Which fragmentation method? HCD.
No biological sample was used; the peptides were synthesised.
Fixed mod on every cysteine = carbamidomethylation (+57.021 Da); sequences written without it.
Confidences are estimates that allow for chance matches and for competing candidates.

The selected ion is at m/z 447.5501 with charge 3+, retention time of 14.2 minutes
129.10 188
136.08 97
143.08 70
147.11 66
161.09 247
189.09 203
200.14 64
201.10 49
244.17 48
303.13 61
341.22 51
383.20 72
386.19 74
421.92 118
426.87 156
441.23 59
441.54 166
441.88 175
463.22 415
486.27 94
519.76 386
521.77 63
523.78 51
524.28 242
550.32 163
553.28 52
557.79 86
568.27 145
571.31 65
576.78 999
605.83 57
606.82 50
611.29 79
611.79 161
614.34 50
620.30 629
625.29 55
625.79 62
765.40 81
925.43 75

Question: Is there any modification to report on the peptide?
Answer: No modification to report.

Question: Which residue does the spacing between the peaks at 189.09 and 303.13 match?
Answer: The spacing of 114.04 matches asparagine (N), whose residue mass is 114.04.

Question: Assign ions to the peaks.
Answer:
- y1, 147.11
- y7, 765.40
- y7++, 383.20
- y8, 925.43
- y8++, 463.22
- y9++, 519.76
- y10++, 576.78
- y11++, 620.30
- b2, 189.09
- b3, 303.13
- y1-H2O, 129.10
- y10-NH3++, 568.27
- y11-H2O++, 611.29
- y11-NH3++, 611.79
- a2, 161.09
- precursor-H2O+++, 441.54
- imm. Y, 136.08
- precursor-H2O+++ isotope, 441.88

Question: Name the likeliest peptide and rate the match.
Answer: TSNLCGNRAYGK [confident]

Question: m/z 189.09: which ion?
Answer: At m/z 189.09 the ion is b2, which denotes the first 2 residues (TS), charge 1+.

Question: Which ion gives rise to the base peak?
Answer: m/z: 576.78 | Ion: y10++ | Description: the last 10 residues (NLCGNRAYGK), charge 2+